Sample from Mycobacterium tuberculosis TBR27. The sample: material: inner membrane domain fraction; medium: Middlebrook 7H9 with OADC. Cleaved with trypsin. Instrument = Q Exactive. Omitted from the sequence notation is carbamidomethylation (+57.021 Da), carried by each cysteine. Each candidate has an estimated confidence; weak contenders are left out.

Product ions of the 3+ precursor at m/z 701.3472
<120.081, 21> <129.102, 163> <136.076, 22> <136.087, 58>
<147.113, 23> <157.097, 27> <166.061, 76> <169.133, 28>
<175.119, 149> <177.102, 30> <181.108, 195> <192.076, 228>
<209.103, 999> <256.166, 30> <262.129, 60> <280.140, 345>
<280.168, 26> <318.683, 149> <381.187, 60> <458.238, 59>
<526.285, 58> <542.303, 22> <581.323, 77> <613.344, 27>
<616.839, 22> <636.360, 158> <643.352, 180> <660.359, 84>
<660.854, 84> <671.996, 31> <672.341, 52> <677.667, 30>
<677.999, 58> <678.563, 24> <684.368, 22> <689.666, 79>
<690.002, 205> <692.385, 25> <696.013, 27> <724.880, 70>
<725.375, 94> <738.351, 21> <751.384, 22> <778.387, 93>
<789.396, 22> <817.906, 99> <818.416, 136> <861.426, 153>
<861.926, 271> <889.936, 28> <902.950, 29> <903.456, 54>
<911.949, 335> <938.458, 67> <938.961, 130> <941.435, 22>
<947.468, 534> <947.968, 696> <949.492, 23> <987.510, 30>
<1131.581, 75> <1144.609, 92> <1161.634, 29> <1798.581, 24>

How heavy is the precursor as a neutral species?
The calculation (m/z − 1.00728) × 3 returns 2101.020 Da.

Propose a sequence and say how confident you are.
AHATSGEESAPVTIDAAYRR
Confidence in the match: high

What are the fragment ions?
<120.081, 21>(none) <129.102, 163>(none) <136.076, 22>(Imm-Y) <136.087, 58>(none)
<147.113, 23>(none) <157.097, 27>(none) <166.061, 76>(none) <169.133, 28>(none)
<175.119, 149>(y1) <177.102, 30>(none) <181.108, 195>(a2) <192.076, 228>(none)
<209.103, 999>(b2) <256.166, 30>(none) <262.129, 60>(b3-H2O) <280.140, 345>(b3)
<280.168, 26>(none) <318.683, 149>(y5 2+) <381.187, 60>(b4) <458.238, 59>(none)
<526.285, 58>(int PVTID) <542.303, 22>(none) <581.323, 77>(y10 2+) <613.344, 27>(none)
<616.839, 22>(y11 2+) <636.360, 158>(y5) <643.352, 180>(none) <660.359, 84>(y12 2+)
<660.854, 84>(y12 2+ 13C) <671.996, 31>(none) <672.341, 52>(none) <677.667, 30>(y19 3+)
<677.999, 58>(y19 3+ 13C) <678.563, 24>(none) <684.368, 22>(none) <689.666, 79>(none)
<690.002, 205>(none) <692.385, 25>(none) <696.013, 27>(none) <724.880, 70>(y13 2+)
<725.375, 94>(y13 2+ 13C) <738.351, 21>(none) <751.384, 22>(y6) <778.387, 93>(none)
<789.396, 22>(y14 2+) <817.906, 99>(y15 2+) <818.416, 136>(y15 2+ 13C) <861.426, 153>(y16 2+)
<861.926, 271>(y16 2+ 13C) <889.936, 28>(none) <902.950, 29>(y17-H2O 2+) <903.456, 54>(y17-H2O 2+ 13C)
<911.949, 335>(y17 2+) <938.458, 67>(y18-H2O 2+) <938.961, 130>(y18-NH3 2+) <941.435, 22>(none)
<947.468, 534>(y18 2+) <947.968, 696>(y18 2+ 13C) <949.492, 23>(none) <987.510, 30>(none)
<1131.581, 75>(none) <1144.609, 92>(y10-NH3) <1161.634, 29>(y10) <1798.581, 24>(none)